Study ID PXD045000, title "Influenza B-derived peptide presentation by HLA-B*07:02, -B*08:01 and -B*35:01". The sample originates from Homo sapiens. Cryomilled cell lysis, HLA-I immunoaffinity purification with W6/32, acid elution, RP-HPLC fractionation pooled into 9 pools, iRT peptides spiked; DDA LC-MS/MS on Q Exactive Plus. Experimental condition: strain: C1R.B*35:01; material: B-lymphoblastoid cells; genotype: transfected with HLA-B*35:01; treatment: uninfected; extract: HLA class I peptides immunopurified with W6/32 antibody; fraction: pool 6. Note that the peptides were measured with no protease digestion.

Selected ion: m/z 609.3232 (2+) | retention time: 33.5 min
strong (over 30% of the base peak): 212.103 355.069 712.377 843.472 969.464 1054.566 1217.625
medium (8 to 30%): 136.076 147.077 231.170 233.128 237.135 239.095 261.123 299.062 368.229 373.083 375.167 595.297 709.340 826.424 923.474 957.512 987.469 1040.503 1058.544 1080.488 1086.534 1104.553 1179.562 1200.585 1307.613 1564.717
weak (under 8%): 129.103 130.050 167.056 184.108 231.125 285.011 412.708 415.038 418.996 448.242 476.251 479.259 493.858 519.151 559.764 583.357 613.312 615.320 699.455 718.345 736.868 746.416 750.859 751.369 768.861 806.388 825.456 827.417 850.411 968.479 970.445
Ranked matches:
* YPNPYSKHVL, probability 0.99
Mods: none | Chemical formula: C58H84N14O15 | Calculated monoisotopic mass: 1216.6241 Da | Mass error: +6.4 ppm | Explained intensity: 54% | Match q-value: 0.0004 | Protein match: PRELI domain-containing protein 1, mitochondrial (PRELID1, Q9Y255) | Protein positions: 26-35 | Precursor neutral mass: 1216.632 Da
Ion assignments:
y2: 231.170
y3: 368.229
y5: 583.357
y6: 746.416
y7: 843.472
y8: 957.512
y8++: 479.259
y9: 1054.566
b2: 261.123
b3: 375.167
b7: 850.411
b8: 987.469
b9: 1086.534
y7-H2O: 825.456
b8-H2O: 969.464
b8-NH3: 970.445
a2: 233.128
a9: 1058.544
parent: 1217.625
int. PYSK: 476.251
int. PYSKH: 613.312
int. PYSKHV: 712.377
imm. Y: 136.076